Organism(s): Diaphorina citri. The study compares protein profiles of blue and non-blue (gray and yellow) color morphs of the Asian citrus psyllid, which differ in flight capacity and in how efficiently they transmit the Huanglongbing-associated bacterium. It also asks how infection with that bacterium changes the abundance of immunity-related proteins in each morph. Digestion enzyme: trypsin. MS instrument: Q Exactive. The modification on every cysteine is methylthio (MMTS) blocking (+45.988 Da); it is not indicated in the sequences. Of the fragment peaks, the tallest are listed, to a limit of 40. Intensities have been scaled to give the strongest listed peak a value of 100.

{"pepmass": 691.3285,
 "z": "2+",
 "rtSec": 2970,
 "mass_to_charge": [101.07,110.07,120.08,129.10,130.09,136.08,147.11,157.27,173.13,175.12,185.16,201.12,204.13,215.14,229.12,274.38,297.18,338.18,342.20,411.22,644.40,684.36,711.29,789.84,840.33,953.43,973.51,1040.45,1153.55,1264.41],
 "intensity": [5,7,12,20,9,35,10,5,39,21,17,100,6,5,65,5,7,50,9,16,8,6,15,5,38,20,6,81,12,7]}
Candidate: DLISIEEEDYR
Probability: 0.99
Mods: none
Calculated monoisotopic mass: 1380.6409 Da
Precursor error: +1.1 ppm
Matched intensity: 70%
Bonds covered: 7 of 10
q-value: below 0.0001
Protein's organism: Diaphorina citri
Peak assignments: a2 at 201.12; y8 at 1040.45; b2 at 229.12; y2 at 338.18; y6 at 840.33; immonium Y at 136.08; y1 at 175.12; y7 at 953.43; b4-H2O at 411.22; y5 at 711.29; b3 at 342.20